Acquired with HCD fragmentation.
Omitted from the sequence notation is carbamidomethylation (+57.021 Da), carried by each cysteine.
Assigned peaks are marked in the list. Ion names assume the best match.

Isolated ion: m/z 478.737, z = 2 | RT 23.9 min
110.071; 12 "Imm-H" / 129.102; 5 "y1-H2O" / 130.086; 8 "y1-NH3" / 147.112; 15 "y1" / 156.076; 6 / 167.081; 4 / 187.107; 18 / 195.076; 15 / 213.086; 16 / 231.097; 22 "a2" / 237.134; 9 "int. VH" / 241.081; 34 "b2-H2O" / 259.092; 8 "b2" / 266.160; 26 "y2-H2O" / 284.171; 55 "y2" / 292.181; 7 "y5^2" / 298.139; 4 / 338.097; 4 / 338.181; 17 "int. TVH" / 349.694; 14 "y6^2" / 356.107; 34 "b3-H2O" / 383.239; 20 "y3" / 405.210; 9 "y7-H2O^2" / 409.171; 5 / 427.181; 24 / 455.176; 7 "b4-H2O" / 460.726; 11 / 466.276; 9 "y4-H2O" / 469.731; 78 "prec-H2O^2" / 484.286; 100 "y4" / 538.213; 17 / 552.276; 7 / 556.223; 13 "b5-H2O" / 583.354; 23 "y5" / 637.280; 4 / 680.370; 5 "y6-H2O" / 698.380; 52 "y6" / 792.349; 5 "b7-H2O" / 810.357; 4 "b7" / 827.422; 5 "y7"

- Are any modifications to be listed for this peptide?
  Modifications to report: none.

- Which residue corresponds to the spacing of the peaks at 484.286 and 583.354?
  Taking the difference yields 99.068, in agreement with valine (V), residue mass 99.068.

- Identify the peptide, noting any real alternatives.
  EEDVTVHK
Confidence: 99%

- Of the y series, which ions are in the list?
  y1, y2, y3, y4, y5, y6 and y7.